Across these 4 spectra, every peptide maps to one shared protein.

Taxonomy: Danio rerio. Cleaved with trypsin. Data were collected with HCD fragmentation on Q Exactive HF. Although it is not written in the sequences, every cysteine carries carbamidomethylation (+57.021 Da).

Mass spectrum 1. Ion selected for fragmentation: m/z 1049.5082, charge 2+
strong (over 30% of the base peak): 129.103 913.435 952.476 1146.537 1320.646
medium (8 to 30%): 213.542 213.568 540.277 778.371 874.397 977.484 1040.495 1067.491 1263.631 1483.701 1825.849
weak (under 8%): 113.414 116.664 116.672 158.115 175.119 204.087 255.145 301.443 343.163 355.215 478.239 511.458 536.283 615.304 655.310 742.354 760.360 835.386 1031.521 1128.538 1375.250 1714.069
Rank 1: GSKPSGTYGPVDPTVDTTYR [near certain]
Marked peaks: y1 175.119, b3-H2O 255.145, int PSGT 343.163, y4 540.277, b7 615.304, y5 655.310, y13^2 742.354, b8-H2O 760.360, b8 778.371, b9 835.386, y17^2 913.435, y8 952.476, y18^2 977.484, b11 1031.521, prec-H2O^2 1040.495, y9 1067.491, b12-H2O 1128.538, b12 1146.537, y11 1263.631, y12 1320.646, y13 1483.701, y17 1825.849

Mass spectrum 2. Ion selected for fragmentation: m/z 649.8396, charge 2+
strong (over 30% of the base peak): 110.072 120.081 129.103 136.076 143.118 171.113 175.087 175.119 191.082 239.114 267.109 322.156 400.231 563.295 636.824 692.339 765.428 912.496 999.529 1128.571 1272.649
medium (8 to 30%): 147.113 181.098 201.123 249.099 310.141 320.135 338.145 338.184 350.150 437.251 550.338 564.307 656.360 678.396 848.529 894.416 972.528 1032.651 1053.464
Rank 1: GLESFSQLVYR [near certain]
Marked peaks: immonium F 120.081, immonium Y 136.076, a2 143.118, b2 171.113, y1 175.119, y2 338.184, y3 437.251, y4 550.338, y5 678.396, y6 765.428, y7 912.496, y8 999.529, y9 1128.571

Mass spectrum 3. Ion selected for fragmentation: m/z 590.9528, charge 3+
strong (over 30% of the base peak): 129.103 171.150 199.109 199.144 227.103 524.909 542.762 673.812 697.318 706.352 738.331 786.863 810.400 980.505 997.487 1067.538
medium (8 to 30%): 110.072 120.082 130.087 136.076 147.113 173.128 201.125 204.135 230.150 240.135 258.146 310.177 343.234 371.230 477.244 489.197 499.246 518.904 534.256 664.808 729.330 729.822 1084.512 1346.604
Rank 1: VVPEFDSPGHTQSWGK [near certain]
Marked peaks: immonium H 110.072, immonium F 120.082, y1-H2O 129.103, y1-NH3 130.087, y1 147.113, a2 171.150, int PE-CO 199.109, b2 199.144, y2 204.135, int PE 227.103, y4 477.244, int PEFD 489.197, y9^2 499.246, y14^3 524.909, y10-NH3^2 534.256, y10^2 542.762, y12-H2O^2 664.808, y12^2 673.812, y6 706.352, y13-H2O^2 729.330, y13-NH3^2 729.822, y13^2 738.331, y14^2 786.863, y9 997.487, y10 1084.512, y12 1346.604
Probable co-eluting peptide: ISGLIYEETR, charge 2, m/z 590.81; its peaks: b2 201.125, b3 258.146, b4 371.230, y5 697.318, y6 810.400, y8 980.505, y9 1067.538

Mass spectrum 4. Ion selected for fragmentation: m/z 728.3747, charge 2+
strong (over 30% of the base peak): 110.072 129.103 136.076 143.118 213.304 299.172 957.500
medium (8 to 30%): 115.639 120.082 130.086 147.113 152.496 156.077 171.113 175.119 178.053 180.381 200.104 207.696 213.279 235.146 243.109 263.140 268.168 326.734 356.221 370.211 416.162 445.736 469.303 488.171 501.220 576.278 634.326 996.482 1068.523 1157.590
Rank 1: GIQAEPLFVGHCK [near certain]
Marked peaks: immonium H 110.072, immonium F 120.082, y1-H2O 129.103, y1-NH3 130.086, a2 143.118, y1 147.113, b2 171.113, int QA 200.104, b3 299.172, b4 370.211, y4 501.220, y11-H2O^2 634.326, y8 957.500, y9-H2O 1068.523, y10 1157.590

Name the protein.
Beta-hexosaminidase (hexa, A0A8M9PGT9).

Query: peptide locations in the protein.
GLESFSQLVYR (143-153), VVPEFDSPGHTQSWGK (258-273), GSKPSGTYGPVDPTVDTTYR (285-304), GIQAEPLFVGHCK (514-526).

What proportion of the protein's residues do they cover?
covered=60; length=532 residues; coverage=11%